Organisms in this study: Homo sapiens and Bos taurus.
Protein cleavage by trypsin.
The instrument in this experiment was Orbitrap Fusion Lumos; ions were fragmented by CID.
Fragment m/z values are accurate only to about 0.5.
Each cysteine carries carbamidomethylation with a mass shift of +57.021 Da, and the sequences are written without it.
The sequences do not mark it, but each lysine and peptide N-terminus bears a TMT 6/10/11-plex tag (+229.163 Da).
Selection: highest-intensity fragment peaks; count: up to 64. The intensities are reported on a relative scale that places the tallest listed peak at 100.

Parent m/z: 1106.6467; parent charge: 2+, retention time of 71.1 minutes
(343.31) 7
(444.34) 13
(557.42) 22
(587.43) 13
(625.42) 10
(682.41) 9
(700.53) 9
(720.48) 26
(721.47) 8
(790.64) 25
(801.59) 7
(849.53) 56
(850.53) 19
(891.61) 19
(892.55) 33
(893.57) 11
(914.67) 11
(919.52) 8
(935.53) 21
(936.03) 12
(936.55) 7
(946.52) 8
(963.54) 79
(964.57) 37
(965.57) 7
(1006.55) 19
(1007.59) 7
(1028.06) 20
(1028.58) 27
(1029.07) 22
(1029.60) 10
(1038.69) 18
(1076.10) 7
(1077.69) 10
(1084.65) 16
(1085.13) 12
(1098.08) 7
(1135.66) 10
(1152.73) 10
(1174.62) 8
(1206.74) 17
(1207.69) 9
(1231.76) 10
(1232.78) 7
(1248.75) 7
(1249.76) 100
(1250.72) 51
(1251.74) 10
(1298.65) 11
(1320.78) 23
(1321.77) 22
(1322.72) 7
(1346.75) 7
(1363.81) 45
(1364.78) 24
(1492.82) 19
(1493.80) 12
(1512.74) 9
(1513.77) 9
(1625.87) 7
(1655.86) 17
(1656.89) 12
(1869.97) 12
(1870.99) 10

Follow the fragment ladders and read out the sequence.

The precursor ion at m/z 1106.6467 carries charge 2+, so its neutral mass is 2211.279 Da.

y series, read from the C-terminus, beginning at water plus a proton (19.018):
y ion 790.64: +771.62 = a stretch that the mass alone does not identify
y ion 891.61: +100.97 = T
y ion 1038.69: +147.08 = F
y ion 1152.73: +114.04 = N
y ion 1249.76: +97.03 = P
y ion 1363.81: +114.05 = N
y ion 1492.82: +129.01 = E
y ion 1655.86: +163.04 = Y
y ion 1869.97: +214.11 = a mass that would fit D + V, or L/I + T
Whole peptide (MH+) minus the last y ion: 342.32 = L/I with the terminal +229.16

For the b series, read from the N-terminus and start from a proton (1.007):
b1 343.31: +342.30 = L/I with the terminal +229.16
b2 444.34: +101.03 = T
b3 557.42: +113.08 = L/I
b4 720.48: +163.06 = Y
b5 849.53: +129.05 = E
b6 963.54: +114.01 = N
b8 1174.62: +211.08 = a mass that would fit N + P

Reading, N- to C-terminus: LTLYENPNFT<771.62> (unresolved stretches are given as masses). Leu and Ile weigh the same, so both are written L.

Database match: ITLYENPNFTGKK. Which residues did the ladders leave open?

771.62 Da is GK[TMT6plex]K[TMT6plex], whose residues add up to 771.537.
Peptide mass: 2211.287 Da (calculated).

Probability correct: 99%
Fragment ions: 1249.76: y7, 963.54: b6, 849.53: b5, 1250.72: y7+i, 1363.81: y8, 964.57: b6+i, 720.48: b4, 790.64: y3, 1364.78: y8+i, 557.42: b3, 1492.82: y9, 850.53: b5+i, 891.61: y4, 1038.69: y5, 1655.86: y10, 444.34: b2, 936.03: y12(2+), 1656.89: y10+i, 1869.97: y12, 1493.80: y9+i, 625.42: y7(2+), 1870.99: y12+i, 1135.66: y6-NH3, 1152.73: y6, 1231.76: y7-H2O, 682.41: y8(2+), 946.52: b6-NH3, 721.47: b4+i, 1174.62: b8, 343.31: b1, 1346.75: y8-NH3